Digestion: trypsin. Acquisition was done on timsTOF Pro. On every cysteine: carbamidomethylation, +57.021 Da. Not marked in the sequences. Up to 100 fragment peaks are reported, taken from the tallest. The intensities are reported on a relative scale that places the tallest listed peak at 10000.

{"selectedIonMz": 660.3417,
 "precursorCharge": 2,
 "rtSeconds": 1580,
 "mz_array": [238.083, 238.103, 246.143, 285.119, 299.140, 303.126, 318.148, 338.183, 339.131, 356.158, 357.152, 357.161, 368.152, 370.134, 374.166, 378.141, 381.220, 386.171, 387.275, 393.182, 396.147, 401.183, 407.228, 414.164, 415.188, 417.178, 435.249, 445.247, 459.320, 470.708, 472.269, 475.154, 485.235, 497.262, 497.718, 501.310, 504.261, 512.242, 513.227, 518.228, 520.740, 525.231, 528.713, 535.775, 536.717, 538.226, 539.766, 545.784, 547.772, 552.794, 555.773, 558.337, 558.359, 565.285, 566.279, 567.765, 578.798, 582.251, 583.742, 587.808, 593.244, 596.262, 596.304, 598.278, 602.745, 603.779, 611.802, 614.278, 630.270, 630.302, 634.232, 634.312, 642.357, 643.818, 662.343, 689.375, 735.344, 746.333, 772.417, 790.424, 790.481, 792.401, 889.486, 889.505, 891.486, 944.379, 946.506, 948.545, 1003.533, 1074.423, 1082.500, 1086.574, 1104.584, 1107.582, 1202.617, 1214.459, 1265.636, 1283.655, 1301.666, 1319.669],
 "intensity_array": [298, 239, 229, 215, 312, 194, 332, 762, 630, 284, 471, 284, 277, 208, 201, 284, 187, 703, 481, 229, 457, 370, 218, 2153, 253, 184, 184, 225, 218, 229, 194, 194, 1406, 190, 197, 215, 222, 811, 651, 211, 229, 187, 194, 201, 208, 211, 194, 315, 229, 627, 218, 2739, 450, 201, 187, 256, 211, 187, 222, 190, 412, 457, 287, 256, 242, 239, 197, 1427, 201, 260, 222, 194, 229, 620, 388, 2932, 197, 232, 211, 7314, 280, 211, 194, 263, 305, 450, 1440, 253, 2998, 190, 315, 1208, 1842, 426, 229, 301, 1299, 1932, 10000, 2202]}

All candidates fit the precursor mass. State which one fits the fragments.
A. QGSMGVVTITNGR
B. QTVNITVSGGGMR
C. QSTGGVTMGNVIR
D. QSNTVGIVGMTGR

Answer: C

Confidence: 99%
What each peak is: 790.424 y7 | 1003.533 y10 | 689.375 y6 | 558.337 y5 | 1319.669 parent | 414.164 b5-NH3 | 1104.584 y11 | 946.506 y9 | 614.278 b7-NH3 | 1086.574 y11-H2O | 512.242 b6-H2O | 513.227 b6-NH3 | 552.794 y11 2+ | 387.275 y3 | 299.140 b3-H2O | 596.304 y12 2+ | 356.158 b4-H2O | 445.247 y8 2+ | 501.310 y4 | 772.417 y7-H2O | 374.166 b4 | 889.486 y8 | 587.808 y12-NH3 2+